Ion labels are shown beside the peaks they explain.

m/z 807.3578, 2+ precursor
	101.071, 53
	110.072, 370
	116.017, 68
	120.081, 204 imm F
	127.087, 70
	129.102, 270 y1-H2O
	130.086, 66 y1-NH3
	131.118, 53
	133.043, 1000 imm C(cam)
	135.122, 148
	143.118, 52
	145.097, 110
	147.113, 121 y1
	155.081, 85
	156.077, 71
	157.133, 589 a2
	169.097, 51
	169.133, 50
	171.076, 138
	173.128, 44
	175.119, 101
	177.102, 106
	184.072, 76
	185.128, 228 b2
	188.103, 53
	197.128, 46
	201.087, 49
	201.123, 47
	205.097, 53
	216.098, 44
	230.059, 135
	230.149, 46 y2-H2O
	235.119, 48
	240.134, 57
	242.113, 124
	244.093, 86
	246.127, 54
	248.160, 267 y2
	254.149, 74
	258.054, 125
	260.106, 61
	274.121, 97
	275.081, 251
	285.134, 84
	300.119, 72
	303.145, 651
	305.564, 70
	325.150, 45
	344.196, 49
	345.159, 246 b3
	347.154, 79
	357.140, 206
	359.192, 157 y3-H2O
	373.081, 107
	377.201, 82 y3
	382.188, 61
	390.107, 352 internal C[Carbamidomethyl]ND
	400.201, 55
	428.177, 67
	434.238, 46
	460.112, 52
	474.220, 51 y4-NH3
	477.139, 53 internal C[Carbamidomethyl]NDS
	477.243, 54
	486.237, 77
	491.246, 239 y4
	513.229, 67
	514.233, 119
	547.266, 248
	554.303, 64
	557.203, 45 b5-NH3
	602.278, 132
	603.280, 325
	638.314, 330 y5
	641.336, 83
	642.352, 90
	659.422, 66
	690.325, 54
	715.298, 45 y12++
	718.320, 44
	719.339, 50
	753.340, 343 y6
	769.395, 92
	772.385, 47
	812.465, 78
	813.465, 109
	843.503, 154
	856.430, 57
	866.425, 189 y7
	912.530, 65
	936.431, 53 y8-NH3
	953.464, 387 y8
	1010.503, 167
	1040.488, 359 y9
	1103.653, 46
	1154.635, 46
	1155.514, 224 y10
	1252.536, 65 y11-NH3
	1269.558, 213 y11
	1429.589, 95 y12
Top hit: ALC[Carbamidomethyl]NDSSLDFNETK, 99%
Elemental formula: C66H104N18O27S; Precursor error: -1.8 ppm; Organism: Mus musculus

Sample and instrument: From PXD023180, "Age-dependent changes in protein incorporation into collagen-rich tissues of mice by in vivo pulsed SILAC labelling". Source organism: Mus musculus. Experimental condition: treatment: pulsed SILAC heavy lysine diet. Protein digestion was performed with trypsin. Fragmentation method: HCD.